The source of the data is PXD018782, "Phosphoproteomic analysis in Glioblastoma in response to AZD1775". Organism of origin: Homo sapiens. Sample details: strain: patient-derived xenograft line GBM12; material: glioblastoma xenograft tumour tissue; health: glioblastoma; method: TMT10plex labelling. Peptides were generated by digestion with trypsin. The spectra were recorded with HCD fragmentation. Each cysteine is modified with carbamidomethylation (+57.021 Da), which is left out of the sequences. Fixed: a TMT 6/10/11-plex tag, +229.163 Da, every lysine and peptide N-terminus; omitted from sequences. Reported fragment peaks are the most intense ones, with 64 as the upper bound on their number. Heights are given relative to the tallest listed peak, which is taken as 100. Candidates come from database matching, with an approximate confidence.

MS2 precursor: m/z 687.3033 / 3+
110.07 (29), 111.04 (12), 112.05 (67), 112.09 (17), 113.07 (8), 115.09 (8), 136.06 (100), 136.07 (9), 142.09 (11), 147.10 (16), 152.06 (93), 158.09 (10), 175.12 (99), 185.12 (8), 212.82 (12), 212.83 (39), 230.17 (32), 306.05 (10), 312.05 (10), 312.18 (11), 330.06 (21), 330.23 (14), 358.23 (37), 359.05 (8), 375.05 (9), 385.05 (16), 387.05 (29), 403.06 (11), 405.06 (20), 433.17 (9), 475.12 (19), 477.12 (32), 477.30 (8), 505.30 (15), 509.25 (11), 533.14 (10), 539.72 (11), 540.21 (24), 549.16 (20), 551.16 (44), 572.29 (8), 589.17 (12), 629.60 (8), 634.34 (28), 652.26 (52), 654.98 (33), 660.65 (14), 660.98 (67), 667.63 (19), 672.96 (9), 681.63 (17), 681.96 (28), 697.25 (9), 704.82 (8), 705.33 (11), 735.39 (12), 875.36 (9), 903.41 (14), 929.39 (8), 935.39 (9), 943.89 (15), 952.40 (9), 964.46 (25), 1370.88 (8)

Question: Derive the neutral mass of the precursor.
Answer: Neutral mass: 2058.888 Da; formula: (m/z − 1.00728) × 3.

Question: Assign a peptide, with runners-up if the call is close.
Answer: QFETNDQCRPY(ph)HR [99%]

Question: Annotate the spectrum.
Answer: 110.07 -> H immonium; 112.09 -> R-NH3 immonium; 158.09 -> y_1-NH3; 175.12 -> y_1; 230.17 -> cleaved tag; 312.18 -> y_2; 330.23 -> a_1; 358.23 -> b_1; 477.30 -> a_2; 505.30 -> b_2; 540.21 -> y_7-NH3(2+); 634.34 -> b_3; 652.26 -> y_4; 681.63 -> prec-NH3(3+); 681.96 -> prec-NH3(3+) iso1; 704.82 -> b_9(2+); 705.33 -> b_9(2+) iso1; 735.39 -> b_4; 964.46 -> b_6

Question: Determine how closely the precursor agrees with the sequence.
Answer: The error is -2.6 ppm relative to the theoretical m/z of 687.3051.